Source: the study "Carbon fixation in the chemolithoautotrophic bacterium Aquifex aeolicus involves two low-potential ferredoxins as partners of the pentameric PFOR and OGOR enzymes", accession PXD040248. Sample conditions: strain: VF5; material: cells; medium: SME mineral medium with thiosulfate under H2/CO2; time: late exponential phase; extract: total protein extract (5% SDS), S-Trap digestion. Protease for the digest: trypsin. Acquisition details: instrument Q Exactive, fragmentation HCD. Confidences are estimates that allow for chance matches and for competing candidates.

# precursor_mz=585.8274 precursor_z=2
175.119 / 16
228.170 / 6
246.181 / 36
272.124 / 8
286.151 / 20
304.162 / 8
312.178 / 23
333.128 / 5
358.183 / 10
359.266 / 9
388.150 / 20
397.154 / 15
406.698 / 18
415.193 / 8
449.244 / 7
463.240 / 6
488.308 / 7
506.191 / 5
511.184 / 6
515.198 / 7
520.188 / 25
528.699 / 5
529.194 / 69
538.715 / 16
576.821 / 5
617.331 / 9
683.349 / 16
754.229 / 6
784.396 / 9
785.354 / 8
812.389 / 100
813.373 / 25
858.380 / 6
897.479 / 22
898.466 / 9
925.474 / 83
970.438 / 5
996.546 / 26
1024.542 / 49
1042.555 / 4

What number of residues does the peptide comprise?
Its length is 10 residues.

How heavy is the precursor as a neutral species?
Mass (neutral) 1169.640 Da, computed as (m/z − 1.00728) × 2.

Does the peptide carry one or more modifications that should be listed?
No reportable modification.

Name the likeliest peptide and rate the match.
SNRPVEEIVK
Posterior probability: 99%
Could also be: none in contention

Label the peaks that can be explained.
228.170 [y2-H2O] | 246.181 [y2] | 358.183 [b3] | 359.266 [y3] | 406.698 [b7²⁺] | 463.240 [b8²⁺] | 488.308 [y4] | 576.821 [p-H2O²⁺] | 683.349 [b6] | 784.396 [a7] | 812.389 [b7] | 897.479 [a8] | 925.474 [b8] | 996.546 [a9] | 1024.542 [b9]

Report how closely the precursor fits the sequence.
Since the calculated m/z is 585.8275, the error works out to -0.2 ppm.